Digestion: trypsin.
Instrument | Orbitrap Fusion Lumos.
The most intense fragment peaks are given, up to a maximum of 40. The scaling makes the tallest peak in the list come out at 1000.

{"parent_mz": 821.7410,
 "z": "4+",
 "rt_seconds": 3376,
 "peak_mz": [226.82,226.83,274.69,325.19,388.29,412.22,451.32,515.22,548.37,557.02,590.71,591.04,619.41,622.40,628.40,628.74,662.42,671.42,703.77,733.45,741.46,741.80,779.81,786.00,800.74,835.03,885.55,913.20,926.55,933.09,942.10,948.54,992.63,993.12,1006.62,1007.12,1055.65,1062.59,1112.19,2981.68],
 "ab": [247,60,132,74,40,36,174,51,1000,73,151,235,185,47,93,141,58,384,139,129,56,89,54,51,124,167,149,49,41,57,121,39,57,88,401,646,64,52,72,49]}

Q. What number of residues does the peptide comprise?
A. Its length is 20 residues.

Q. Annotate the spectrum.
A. 274.69 y2 2+; 325.19 int PIN; 412.22 int PINS; 451.32 y1; 548.37 y2; 557.02 b8 3+; 590.71 b9 3+; 591.04 b9 3+ isotope; 619.41 y3; 628.40 b10 3+; 628.74 b10 3+ isotope; 671.42 b11 3+; 703.77 b12 3+; 733.45 y4; 741.46 b13 3+; 741.80 b13 3+ isotope; 835.03 b8 2+; 885.55 b9 2+; 933.09 b10-H2O 2+; 942.10 b10 2+; 948.54 y6; 1006.62 b11 2+; 1007.12 b11 2+ isotope; 1062.59 y7

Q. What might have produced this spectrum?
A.
- (+304.21)-K(+304.21)GK(+304.21)ANTGVTLEPINSQNAPK(+304.21), 0.99